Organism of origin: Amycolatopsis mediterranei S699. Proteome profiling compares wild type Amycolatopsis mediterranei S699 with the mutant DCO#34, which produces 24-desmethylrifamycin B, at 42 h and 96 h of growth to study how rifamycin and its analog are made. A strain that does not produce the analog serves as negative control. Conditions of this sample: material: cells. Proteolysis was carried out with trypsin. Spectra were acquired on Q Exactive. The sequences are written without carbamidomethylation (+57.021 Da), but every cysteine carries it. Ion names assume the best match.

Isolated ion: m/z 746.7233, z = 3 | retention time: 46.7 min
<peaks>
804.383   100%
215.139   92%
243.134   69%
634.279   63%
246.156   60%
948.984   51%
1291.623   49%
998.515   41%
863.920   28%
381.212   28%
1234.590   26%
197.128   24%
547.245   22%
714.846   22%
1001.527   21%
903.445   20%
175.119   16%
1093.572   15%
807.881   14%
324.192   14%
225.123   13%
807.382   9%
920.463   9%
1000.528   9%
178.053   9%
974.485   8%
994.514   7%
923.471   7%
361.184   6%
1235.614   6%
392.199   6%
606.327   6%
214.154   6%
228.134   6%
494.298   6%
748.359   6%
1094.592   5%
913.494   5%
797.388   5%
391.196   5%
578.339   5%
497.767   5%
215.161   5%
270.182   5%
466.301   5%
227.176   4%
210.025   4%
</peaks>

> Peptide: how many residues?
Residue count: 22.

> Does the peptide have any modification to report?
None to report.

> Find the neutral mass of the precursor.
The value is 2237.148 Da, the product of (m/z − 1.00728) and 3.

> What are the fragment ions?
175.119 -> y1 | 215.139 -> a2 | 225.123 -> b2-H2O | 227.176 -> int LI | 228.134 -> int IN | 243.134 -> b2 | 246.156 -> y2 | 270.182 -> int LVG | 324.192 -> b3-H2O | 361.184 -> y3 | 381.212 -> b4-H2O | 391.196 -> int YAVG | 494.298 -> b5-H2O | 547.245 -> y5 | 634.279 -> y6 | 714.846 -> y14 2+ | 804.383 -> y8 | 807.382 -> y16 2+ | 807.881 -> y16 2+ iso1 | 863.920 -> y17 2+ | 903.445 -> y9 | 920.463 -> y18 2+ | 948.984 -> y19 2+ | 974.485 -> y10 | 998.515 -> y20 2+ | 1234.590 -> y12 | 1291.623 -> y13

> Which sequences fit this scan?
ELVGLINAHGPYAVGISGEDAR
ID confidence: 99%
Close rivals: none

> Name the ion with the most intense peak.
m/z 804.383 is y8: the last 8 residues (GISGEDAR), charge 1+.